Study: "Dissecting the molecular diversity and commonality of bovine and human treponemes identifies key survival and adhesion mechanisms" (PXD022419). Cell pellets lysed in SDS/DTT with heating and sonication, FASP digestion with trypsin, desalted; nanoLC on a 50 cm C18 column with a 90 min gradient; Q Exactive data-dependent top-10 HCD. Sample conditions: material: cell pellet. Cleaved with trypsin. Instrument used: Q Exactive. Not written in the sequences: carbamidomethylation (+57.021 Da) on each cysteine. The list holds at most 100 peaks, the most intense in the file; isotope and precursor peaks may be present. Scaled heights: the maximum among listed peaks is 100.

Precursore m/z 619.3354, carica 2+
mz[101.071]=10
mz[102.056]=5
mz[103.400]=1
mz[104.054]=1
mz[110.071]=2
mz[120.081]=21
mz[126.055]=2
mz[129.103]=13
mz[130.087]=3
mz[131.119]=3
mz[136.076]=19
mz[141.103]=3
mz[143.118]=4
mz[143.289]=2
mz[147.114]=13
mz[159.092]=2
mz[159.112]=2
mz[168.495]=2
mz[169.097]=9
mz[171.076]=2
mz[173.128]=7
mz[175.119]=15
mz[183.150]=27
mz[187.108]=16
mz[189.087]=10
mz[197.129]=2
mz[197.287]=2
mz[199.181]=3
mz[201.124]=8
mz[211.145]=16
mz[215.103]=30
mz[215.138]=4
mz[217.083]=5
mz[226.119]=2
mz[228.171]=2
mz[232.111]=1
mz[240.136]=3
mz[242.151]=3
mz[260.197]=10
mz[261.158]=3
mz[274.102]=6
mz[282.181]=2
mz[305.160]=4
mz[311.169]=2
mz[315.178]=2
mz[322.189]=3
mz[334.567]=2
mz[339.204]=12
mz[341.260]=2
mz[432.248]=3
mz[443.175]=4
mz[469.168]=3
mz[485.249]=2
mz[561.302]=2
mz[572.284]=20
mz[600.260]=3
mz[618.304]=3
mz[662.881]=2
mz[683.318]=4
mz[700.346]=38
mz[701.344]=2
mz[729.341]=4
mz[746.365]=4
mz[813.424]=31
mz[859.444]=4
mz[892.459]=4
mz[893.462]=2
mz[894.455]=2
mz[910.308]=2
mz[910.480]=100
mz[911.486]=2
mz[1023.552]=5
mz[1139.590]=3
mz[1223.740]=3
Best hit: VDLPLQSYFR
P(correct): 99%
PTMs: none; Precursor error: +4.8 ppm; Intensity explained: 67%; Backbone bonds with an ion: 8 of 9; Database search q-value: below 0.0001; Observed mass: 1236.656 Da
Marked peaks: 101.071: Q immonium, 120.081: F immonium, 136.076: Y immonium, 175.119: y1, 183.150: LP-CO internal, 187.108: a2, 211.145: LP internal, 215.103: b2, 242.151: LQ internal, 305.160: y2-NH3, 322.189: y2, 339.204: PLQ internal, 485.249: y3, 572.284: y4, 683.318: y5-NH3, 700.346: y5, 701.344: y5 iso1, 813.424: y6, 892.459: y7-H2O, 893.462: y7-H2O iso1, 910.480: y7, 911.486: y7 iso1, 1023.552: y8